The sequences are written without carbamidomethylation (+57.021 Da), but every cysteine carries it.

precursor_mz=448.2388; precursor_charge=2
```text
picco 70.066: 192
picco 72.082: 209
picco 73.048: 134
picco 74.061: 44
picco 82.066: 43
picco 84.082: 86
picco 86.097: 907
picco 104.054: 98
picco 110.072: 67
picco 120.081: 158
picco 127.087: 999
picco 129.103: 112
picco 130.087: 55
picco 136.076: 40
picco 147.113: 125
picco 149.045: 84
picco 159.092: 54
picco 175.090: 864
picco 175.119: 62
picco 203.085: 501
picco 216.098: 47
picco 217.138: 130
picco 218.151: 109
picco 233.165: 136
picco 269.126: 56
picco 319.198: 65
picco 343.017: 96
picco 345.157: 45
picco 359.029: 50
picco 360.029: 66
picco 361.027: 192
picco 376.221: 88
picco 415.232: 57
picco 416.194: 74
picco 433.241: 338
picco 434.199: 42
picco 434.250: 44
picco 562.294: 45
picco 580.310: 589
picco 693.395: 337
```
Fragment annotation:
- y(1), 147.113
- y(2), 218.151
- y(3), 319.198
- y(4), 376.221
- y(5), 433.241
- y(6), 580.310
- y(7), 693.395
- b(2), 203.085
- y(1)-H2O, 129.103
- y(1)-NH3, 130.087
- y(5)-H2O, 415.232
- y(6)-H2O, 562.294
- a(2), 175.090
- int(GGT), 216.098
- imm. T, 74.061
- imm. K-NH3, 84.082
- imm. L/I, 86.097
- imm. M, 104.054
- imm. F, 120.081
Plausible peptides:
- AMIFGGTAK, confident
Chemical formula: C40H66N10O11S
Monoisotopic mass: 894.4633 Da
Error: -0.3 ppm
Share of listed intensity explained: 62%
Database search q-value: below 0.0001
Protein match: Amidohydrolase-related domain-containing protein (FUG_LOCUS35168, A0A2H3FFR5)
Protein positions: 333-341
Organism: Gibberella zeae
Neutral mass: 894.463 Da

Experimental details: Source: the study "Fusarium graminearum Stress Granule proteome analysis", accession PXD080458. The sample derives from Fusarium graminearum. Recorded for this sample: extract: stress granule-enriched fraction. The proteins had been digested by trypsin. Acquired on Q Exactive.